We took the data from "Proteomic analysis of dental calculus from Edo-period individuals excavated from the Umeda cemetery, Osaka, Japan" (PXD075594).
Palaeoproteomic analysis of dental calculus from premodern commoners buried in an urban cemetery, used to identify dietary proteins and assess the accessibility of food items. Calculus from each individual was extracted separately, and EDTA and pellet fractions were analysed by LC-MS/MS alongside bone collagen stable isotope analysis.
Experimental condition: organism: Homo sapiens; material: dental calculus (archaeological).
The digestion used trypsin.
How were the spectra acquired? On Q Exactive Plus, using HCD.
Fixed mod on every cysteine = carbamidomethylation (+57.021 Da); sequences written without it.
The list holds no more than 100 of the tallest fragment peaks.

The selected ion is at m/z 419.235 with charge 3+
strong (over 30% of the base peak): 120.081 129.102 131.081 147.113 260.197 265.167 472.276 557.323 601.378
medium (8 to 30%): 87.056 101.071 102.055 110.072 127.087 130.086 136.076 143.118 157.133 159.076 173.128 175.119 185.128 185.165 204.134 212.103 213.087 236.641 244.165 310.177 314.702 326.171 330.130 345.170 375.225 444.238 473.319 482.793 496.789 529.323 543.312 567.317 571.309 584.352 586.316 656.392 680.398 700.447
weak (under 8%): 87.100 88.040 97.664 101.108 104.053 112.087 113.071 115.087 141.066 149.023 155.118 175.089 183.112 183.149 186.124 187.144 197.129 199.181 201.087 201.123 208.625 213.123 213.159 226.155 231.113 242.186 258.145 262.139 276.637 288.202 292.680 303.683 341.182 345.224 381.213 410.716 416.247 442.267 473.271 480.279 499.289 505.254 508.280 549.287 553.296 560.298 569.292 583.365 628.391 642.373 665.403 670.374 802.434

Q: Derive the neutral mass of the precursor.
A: The value is 1254.683 Da, the product of (m/z − 1.00728) and 3.

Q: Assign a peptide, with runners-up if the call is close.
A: KIAEEVNPDLK
Estimated confidence: 99%

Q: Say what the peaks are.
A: y1 +K (147.113); y2 +L (260.197); y3 +D (375.225); y4 +P (472.276); y4++ (236.641); y5 +N (586.316); b2 +KI (242.186); b4 +AE (442.267); b5 +E (571.309); b6 +V (670.374); y1-H2O (129.102); y1-NH3 (130.086); y5-NH3 (569.292); b4-NH3++ (213.123); b5-H2O (553.296); a1 (101.108); a5 (543.312); immonium N (87.056); immonium D (88.040); immonium E (102.055)

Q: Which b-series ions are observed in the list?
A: b2, b4, b5 and b6.

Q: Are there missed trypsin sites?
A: The sequence shows 1: after K1.

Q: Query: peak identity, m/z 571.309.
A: That peak, m/z 571.309, is b5: the first 5 residues (KIAEE), charge 1+.